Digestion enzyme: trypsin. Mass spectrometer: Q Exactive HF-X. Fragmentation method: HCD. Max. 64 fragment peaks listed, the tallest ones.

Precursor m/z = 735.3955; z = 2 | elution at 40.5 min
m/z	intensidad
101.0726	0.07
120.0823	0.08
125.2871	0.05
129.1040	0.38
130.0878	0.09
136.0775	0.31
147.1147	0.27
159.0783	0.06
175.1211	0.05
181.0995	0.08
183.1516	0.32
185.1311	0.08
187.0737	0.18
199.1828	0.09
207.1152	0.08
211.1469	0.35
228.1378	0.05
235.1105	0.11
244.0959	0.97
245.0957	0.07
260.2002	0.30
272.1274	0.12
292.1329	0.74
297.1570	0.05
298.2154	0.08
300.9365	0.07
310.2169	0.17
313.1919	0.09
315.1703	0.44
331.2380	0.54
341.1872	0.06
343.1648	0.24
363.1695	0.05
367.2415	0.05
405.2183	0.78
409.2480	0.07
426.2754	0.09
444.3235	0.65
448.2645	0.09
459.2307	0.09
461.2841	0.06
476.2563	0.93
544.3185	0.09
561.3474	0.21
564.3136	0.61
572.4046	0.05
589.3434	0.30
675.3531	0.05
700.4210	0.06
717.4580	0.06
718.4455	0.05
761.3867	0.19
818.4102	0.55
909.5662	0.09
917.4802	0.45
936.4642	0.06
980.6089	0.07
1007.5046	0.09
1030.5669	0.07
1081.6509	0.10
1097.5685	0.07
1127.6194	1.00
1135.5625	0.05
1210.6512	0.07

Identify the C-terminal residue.
Lysine, i.e. K.

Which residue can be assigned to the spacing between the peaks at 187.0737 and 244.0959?
For a gap of 57.0222, the match is glycine (G), with residue mass 57.0215.

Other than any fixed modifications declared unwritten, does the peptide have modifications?
Modifications to report: none.

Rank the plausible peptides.
1. DAGVPIVGPSANTSGK [99%]

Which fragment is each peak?
y1-18: 129.1040
y1-17: 130.0878
y1: 147.1147
a2: 159.0783
b2: 187.0737
AGV internal: 228.1378
b3: 244.0959
VPI internal: 310.2169
a4: 315.1703
VGPS internal: 341.1872
b4: 343.1648
GVPI internal: 367.2415
y12(2+): 564.3136
y8: 761.3867
y9: 818.4102
y10: 917.4802
y11: 1030.5669
y12: 1127.6194

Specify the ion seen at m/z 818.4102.
At m/z 818.4102 the ion is y9, which denotes the last 9 residues (GPSANTSGK), charge 1+.